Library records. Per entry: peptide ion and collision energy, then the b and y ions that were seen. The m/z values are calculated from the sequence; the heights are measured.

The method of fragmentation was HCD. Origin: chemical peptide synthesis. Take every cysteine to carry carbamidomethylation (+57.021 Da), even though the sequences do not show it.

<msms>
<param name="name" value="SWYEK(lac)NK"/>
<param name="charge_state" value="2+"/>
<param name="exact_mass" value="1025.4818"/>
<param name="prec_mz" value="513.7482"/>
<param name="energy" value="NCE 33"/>
<mz_array>147.113 261.156 274.119 377.193 437.182 461.272 470.232 590.314 753.378 939.457</mz_array>
<intensity_array>52 196 421 16 12 328 5 228 999 15</intensity_array>
<ann>"y1" "y2" "b2" "y5^2" "b3" "y3" "y6^2" "y4" "y5" "y6"</ann>
</msms>

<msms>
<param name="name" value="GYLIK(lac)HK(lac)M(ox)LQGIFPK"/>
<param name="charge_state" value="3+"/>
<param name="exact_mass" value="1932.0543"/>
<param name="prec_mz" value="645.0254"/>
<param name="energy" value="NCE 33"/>
<mz_array>147.113 221.092 244.166 334.176 391.234 561.340 643.850 689.398 743.908 800.450 802.482 856.992 949.518 1131.587 1149.634 1244.671</mz_array>
<intensity_array>388 517 999 320 400 175 244 90 342 327 116 165 126 55 154 62</intensity_array>
<ann>"y1" "b2" "y2" "b3" "y3" "y5" "y10^2" "y6" "y11^2" "y12^2" "y7" "y13^2" "y8" "b8" "y9" "b9"</ann>
</msms>

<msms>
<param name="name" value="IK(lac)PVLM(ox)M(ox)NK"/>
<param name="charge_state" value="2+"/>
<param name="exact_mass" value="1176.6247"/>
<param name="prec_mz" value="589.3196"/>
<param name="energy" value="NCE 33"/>
<mz_array>147.113 261.156 314.207 408.191 432.720 532.778 555.227 668.311 767.379 864.432</mz_array>
<intensity_array>156 54 381 64 171 67 96 164 72 999</intensity_array>
<ann>"y1" "y2" "b2" "y3" "y7^2" "y8^2" "y4" "y5" "y6" "y7"</ann>
</msms>

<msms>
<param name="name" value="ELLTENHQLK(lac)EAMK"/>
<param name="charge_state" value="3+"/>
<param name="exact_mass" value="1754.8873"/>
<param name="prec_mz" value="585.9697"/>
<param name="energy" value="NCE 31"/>
<mz_array>147.113 243.134 278.153 339.678 349.190 460.250 478.233 528.779 585.800 650.322 678.349 700.351 700.846 757.388 791.433 805.398 813.930 837.410 919.492 1056.551 1170.594 1299.636</mz_array>
<intensity_array>563 587 262 63 326 46 292 245 747 519 291 20 999 720 282 65 56 63 246 23 41 38</intensity_array>
<ann>"y1" "b2" "y2" "y5^2" "y3" "y7^2" "y4" "y8^2" "y9^2" "y10^2" "y5" "b6" "y11^2" "y12^2" "y6" "b13^2" "y13^2" "b7" "y7" "y8" "y9" "y10"</ann>
</msms>

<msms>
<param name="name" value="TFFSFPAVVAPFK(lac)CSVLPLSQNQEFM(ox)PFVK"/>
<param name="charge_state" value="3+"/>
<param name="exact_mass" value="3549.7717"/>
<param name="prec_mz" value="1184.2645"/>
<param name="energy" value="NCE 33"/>
<mz_array>147.113 197.128 246.181 249.123 393.250 396.192 483.224 490.302 637.338 784.406 790.893 897.451 1041.507 1155.550 1370.641 1580.778</mz_array>
<intensity_array>362 202 204 752 104 223 104 999 168 117 104 84 133 115 108 512</intensity_array>
<ann>"y1" "y3^2" "y2" "b2" "y3" "b3" "b4" "y4" "y5" "y6" "y13^2" "b8" "y8" "y9" "y11" "y13"</ann>
</msms>

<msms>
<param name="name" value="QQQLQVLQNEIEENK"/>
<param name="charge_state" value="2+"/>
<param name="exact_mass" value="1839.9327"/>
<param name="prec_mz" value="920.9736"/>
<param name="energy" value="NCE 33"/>
<mz_array>147.113 257.124 261.156 385.183 390.198 498.267 502.238 519.241 608.314 632.325 761.368 875.411 1003.469 1116.553 1215.622 1343.680 1456.764 1584.823</mz_array>
<intensity_array>315 700 678 448 329 199 68 661 301 346 192 629 450 999 583 434 281 151</intensity_array>
<ann>"y1" "b2" "y2" "b3" "y3" "b4" "y8^2" "y4" "y10^2" "y5" "y6" "y7" "y8" "y9" "y10" "y11" "y12" "y13"</ann>
</msms>